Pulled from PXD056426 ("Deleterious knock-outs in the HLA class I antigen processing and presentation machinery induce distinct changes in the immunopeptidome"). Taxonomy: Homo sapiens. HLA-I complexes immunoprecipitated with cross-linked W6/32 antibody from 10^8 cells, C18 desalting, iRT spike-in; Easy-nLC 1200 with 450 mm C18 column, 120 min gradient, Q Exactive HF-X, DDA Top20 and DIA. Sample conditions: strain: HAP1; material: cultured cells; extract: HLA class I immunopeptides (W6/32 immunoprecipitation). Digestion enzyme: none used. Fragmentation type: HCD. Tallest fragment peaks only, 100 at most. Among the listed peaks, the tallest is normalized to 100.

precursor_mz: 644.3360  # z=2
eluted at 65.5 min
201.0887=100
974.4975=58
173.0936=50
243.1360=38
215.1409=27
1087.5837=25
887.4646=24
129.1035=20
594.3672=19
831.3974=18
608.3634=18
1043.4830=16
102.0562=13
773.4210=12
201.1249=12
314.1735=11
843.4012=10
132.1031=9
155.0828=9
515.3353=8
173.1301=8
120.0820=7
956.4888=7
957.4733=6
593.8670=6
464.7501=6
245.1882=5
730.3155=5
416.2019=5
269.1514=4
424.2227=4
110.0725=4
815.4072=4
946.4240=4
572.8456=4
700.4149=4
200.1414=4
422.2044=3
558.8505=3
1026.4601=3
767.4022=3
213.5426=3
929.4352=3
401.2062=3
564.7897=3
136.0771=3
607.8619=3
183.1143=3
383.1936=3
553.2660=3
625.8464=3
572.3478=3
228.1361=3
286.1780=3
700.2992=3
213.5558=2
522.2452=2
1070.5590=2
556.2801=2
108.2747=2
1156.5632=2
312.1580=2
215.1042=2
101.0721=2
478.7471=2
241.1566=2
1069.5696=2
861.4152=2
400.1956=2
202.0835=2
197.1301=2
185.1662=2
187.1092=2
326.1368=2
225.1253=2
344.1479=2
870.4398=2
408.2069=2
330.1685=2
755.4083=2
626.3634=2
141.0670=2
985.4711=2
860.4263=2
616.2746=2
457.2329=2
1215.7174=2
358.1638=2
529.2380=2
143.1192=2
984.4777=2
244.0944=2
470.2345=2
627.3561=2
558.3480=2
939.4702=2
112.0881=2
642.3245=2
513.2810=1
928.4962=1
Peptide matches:
- AELSNEERNLL: 0.99
PTMs: none | Elemental formula: C53H90N16O21 | Precursor mass error: +8.4 ppm | Share of listed intensity explained: 68% | Cleavages seen: 8 of 10 | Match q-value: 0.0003 | Neutral mass: 1286.657 Da | Residues whose order the peaks leave open: A1-E2
Peak identities: {"201.0887": "b2", "974.4975": "y8", "173.0936": "a2", "243.1360": "int. EL", "215.1409": "int. EL-CO", "1087.5837": "y9", "887.4646": "y7", "1043.4830": "b9", "102.0562": "imm(E)", "773.4210": "y6", "201.1249": "int. LS", "314.1735": "b3", "132.1031": "y1", "515.3353": "y4", "173.1301": "int. LS-CO", "956.4888": "y8-H2O", "957.4733": "y8-NH3", "245.1882": "y2", "200.1414": "int. NL-CO", "1026.4601": "b9-NH3", "929.4352": "b8", "401.2062": "b4", "183.1143": "int. LS-H2O", "383.1936": "b4-H2O", "228.1361": "int. NL", "286.1780": "a3", "522.2452": "b9++", "1070.5590": "y9-NH3", "1156.5632": "b10", "312.1580": "int. ELS-H2O", "478.7471": "y8-H2O++", "1069.5696": "y9-H2O", "400.1956": "int. ERN", "202.0835": "int. SN", "225.1253": "int. EL-H2O", "870.4398": "y7-NH3", "330.1685": "int. ELS", "755.4083": "y6-H2O", "626.3634": "y5-H2O", "529.2380": "int. NEER", "244.0944": "int. NE", "627.3561": "y5-NH3", "112.0881": "imm(R-NH3)", "513.2810": "int. ERNL"}